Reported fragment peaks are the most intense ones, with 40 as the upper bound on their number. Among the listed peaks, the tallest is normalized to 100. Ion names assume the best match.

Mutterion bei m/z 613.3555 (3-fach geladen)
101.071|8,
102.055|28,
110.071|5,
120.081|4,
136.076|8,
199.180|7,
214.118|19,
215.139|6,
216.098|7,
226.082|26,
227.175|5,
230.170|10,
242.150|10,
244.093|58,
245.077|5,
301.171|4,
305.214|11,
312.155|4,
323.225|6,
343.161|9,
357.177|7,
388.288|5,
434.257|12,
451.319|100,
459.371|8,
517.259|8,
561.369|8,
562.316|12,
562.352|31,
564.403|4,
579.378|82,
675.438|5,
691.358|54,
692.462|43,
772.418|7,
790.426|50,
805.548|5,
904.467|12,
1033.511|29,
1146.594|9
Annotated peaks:
451.319,y1
579.378,y2
692.462,y3
805.548,y4
434.257,b1
562.316,b2
691.358,b3
790.426,b4
904.467,b5
1033.511,b6
1146.594,b7
561.369,y2-H2O
562.352,y2-NH3
675.438,y3-NH3
772.418,b4-H2O
199.180,internal-LL-CO
214.118,internal-VN
216.098,internal-NE-CO
226.082,internal-NE-H2O
227.175,internal-LL
242.150,internal-LQ
244.093,internal-NE
343.161,internal-EVN
357.177,internal-QEV
101.071,Q immonium
102.055,E immonium
305.214,intact tag
Top candidate: [TMTpro]-EQEVNELLQK[TMTpro]
Probability: 99%
Not ruled out: none found
PTMs: a TMTpro tag on the N-terminus and a TMTpro tag on K10
Molecular formula: C68[13C]14H138N16[15N]4O26
Calculated monoisotopic mass: 1837.0442 Da
Error: +0.2 ppm
Share of listed intensity explained: 89%
Bonds covered: 9 of 9
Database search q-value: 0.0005
Species: Homo sapiens
Observed mass: 1837.045 Da

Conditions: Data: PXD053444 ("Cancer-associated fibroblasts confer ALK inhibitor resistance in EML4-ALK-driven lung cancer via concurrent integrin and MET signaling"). The sample material stems from Homo sapiens. The peptides come from proteins digested with trypsin. Instrument: Q Exactive (fragmentation by HCD).